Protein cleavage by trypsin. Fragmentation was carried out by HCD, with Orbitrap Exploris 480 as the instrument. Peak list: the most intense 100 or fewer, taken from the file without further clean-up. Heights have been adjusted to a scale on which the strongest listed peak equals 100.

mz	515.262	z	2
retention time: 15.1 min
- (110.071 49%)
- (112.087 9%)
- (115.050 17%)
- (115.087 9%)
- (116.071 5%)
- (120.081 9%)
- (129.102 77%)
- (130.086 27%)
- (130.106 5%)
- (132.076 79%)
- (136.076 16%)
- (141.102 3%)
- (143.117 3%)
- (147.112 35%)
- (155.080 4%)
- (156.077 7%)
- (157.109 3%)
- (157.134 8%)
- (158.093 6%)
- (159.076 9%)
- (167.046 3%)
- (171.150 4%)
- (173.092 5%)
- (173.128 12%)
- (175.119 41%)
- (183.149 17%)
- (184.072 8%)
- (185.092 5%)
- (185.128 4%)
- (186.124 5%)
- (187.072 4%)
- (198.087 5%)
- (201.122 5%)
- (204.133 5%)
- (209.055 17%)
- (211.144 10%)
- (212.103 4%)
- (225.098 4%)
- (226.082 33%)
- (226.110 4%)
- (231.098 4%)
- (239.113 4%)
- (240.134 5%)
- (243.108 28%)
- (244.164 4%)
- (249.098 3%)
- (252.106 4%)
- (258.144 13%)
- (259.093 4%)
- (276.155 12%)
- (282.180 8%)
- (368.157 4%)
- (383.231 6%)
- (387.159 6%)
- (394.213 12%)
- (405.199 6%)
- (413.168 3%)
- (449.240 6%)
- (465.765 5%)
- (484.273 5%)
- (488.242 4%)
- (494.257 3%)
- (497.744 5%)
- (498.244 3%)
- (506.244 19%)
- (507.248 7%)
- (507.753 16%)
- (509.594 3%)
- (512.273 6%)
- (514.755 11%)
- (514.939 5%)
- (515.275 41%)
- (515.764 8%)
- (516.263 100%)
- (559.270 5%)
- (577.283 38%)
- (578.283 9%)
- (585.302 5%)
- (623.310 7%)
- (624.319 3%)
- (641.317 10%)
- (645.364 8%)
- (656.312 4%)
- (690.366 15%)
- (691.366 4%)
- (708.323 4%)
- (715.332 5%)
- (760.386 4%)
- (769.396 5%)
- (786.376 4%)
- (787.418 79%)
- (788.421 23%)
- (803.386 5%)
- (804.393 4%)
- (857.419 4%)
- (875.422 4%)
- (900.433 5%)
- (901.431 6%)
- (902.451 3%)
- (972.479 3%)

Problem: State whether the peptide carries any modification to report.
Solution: No, none to report.

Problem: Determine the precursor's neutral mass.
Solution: 1028.509 Da, where the mass equals 2 times (m/z − 1.00728).

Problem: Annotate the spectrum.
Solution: y1 147.112, y2 276.155, y3 405.199, y4 506.244, y5 577.283, y6 690.366, y7 787.418, y7++ 394.213, b2 243.108, y1-H2O 129.102, y1-NH3 130.086, y2-H2O 258.144, y5-H2O 559.270, y8-H2O++ 449.240, b2-H2O 225.098, b2-NH3 226.082, internal PIA 282.180, internal PIAT 383.231, internal PIATE 512.273, internal PIATEE 641.317, y1-H2O iso1 130.106, y4 iso1 507.248, y5 iso1 578.283, y6 iso1 691.366, y7 iso1 788.421

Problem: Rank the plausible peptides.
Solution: NQPIATEEK (confidence 0.99)

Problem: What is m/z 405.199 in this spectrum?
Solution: m/z 405.199: y3, the last 3 residues (EEK), charge 1+.